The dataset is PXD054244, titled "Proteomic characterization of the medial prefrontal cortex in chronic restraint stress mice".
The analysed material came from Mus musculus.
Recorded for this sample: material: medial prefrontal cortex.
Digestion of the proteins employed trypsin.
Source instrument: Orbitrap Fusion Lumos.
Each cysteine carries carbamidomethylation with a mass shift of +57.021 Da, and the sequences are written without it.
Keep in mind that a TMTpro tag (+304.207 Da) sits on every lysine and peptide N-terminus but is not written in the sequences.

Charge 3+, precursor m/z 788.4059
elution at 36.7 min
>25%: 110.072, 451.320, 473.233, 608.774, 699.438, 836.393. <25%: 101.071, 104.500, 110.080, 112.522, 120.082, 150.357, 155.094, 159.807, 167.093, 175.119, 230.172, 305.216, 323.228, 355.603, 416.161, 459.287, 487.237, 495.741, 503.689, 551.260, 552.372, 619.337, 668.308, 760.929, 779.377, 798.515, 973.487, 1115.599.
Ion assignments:
ion	m/z
y1	451.320
y2	552.372
y3	699.438
y4	798.515
b3	619.337
b4	779.377
b5	836.393
b6++	487.237
b7++	551.260
b8++	608.774
Q immonium	101.071
H immonium	110.072
F immonium	120.082
whole tag	305.216
Candidate: GQECGHQDFTTVFTK
ID confidence: secure
Modifications: only the fixed ones | Chemical formula: C91[13C]14H161N23[15N]4O32S | Theoretical neutral mass: 2362.1873 Da | Precursor mass error: +3.6 ppm | Matched intensity: 65% | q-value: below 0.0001 | Protein match: Acid-sensing ion channel 2 (Asic2, Q925H0) | Residues the ladder does not order: G1-E3, F9-T11